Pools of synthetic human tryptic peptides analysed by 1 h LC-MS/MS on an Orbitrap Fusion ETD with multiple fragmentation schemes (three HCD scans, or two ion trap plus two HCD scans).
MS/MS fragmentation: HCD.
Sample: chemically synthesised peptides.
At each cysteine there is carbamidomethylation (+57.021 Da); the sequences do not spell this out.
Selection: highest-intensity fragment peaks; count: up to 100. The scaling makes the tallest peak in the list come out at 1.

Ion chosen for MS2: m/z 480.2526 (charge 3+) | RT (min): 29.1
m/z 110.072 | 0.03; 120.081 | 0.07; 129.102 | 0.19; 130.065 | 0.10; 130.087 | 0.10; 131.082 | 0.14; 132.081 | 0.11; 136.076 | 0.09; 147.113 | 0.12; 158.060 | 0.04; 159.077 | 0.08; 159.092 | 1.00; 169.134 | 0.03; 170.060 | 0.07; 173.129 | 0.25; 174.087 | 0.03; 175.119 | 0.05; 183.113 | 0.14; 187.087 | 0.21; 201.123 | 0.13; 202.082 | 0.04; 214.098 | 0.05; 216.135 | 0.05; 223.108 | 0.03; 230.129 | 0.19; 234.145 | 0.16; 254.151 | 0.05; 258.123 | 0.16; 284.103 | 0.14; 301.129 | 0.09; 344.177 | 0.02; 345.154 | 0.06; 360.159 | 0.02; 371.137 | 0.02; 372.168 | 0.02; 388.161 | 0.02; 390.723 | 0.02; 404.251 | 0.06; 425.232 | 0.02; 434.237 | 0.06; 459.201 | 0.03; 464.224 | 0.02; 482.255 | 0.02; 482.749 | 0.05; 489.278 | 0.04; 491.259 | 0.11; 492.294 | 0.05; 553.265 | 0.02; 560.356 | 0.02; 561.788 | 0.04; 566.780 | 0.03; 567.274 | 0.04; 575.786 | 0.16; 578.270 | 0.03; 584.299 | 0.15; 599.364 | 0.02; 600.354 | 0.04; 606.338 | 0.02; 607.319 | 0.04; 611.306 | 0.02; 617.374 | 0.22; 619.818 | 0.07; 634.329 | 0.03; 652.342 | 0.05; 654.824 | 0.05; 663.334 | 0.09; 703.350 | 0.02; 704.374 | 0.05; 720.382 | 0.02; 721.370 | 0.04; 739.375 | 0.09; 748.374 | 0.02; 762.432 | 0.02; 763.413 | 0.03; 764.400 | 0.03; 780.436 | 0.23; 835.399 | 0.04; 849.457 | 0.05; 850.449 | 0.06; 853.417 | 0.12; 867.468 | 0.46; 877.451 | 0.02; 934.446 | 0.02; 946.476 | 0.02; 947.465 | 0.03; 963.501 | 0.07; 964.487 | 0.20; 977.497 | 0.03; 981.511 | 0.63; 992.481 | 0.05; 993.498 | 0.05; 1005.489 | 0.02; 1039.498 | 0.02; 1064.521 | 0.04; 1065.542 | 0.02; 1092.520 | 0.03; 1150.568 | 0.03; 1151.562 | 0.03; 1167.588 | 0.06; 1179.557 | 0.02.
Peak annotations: 147.113: y1 | 234.145: y2 | 404.251: y4 | 560.356: y5 | 617.374: y6 | 780.436: y7 | 390.723: y7++ | 867.468: y8 | 434.237: y8++ | 981.511: y9 | 491.259: y9++ | 1167.588: y10 | 584.299: y10++ | 619.818: y11++ | 663.334: y12++ | 201.123: b2 | 1092.520: b10 | 129.102: y1-H2O | 130.087: y1-NH3 | 216.135: y2-H2O | 599.364: y6-H2O | 762.432: y7-H2O | 763.413: y7-NH3 | 849.457: y8-H2O | 850.449: y8-NH3 | 425.232: y8-H2O++ | 963.501: y9-H2O | 964.487: y9-NH3 | 482.255: y9-H2O++ | 482.749: y9-NH3++ | 1150.568: y10-NH3 | 575.786: y10-NH3++ | 611.306: y11-NH3++ | 654.824: y12-NH3++ | 183.113: b2-H2O | 254.151: b3-H2O | 173.129: a2 | 1064.521: a10 | 131.082: int. SA-CO | 159.077: int. SA | 174.087: int. NS-CO | 202.082: int. NS | 230.129: int. AW-CO | 258.123: int. AW | 301.129: int. WN | 345.154: int. SAW | 372.168: int. AWN | 388.161: int. WNS | 459.201: int. SAWN | 464.224: int. SYGR | 136.076: imm(Y) | 159.092: imm(W) | 1151.562: y10-NH3 isotope
First choice: ISAWNSYGRGLSK
Match confidence: confident
Also possible: none in contention
Elemental formula: C64H99N19O19 | Monoisotopic mass: 1437.7365 Da | Intensity explained: 74% | Backbone bonds with an ion: 12 of 12 | Neutral mass: 1437.736 Da | Residues whose order the peaks leave open: none